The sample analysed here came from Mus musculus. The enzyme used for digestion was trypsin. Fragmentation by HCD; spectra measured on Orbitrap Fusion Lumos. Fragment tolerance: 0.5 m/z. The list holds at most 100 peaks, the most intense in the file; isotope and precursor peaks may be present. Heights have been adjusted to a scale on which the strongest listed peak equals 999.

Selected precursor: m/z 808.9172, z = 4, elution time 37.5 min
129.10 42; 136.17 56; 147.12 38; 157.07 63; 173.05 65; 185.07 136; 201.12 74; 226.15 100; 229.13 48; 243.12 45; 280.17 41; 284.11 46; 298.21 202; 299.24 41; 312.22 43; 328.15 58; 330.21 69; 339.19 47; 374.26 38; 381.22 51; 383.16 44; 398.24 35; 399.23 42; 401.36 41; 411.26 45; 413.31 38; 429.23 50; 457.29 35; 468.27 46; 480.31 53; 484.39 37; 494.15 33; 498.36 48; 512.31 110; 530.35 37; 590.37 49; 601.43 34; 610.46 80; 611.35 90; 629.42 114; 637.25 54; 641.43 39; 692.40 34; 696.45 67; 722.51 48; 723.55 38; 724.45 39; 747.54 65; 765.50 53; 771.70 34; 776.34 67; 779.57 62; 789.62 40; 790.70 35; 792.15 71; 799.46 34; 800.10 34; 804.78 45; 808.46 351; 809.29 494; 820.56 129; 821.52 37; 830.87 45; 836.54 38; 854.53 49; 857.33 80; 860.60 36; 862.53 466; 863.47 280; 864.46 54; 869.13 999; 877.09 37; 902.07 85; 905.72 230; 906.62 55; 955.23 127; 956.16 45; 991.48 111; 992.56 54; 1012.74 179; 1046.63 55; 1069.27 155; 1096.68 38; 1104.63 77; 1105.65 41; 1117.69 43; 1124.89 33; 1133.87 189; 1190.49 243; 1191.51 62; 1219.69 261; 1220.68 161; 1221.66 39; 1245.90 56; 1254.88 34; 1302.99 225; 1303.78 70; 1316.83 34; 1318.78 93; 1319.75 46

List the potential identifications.
MPTVTVPQLELDVGLGHEAQAGEAAKSEGGIK
Confidence: firm, 99%

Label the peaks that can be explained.
y1 147.12, a2 201.12, b2 229.13, b3 330.21, y4 374.26, b4 429.23, b5-H2O 512.31, b5 530.35, y6 590.37, b6-H2O 611.35, b6 629.42, y17++ 820.56, b8 854.53, y9 860.60, y26+++ 869.13, y18++ 877.09, y27+++ 902.07, y19++ 905.72, y20++ 955.23, y21++ 1012.74, y11 1046.63, y22++ 1069.27, b10 1096.68, y12 1117.69, y23++ 1133.87, y24++ 1190.49, y26++ 1302.99, y14 1316.83

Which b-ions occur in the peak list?
b2, b3, b4, b5, b6, b8 and b10.

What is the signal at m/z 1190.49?
The signal at m/z 1190.49 is annotated y24++: the last 24 residues (LELDVGLGHEAQAGEAAKSEGGIK), charge 2+.

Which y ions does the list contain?
y1, y4, y6, y9, y11, y12, y14, y17, y18, y19, y20, y21, y22, y23, y24, y26 and y27.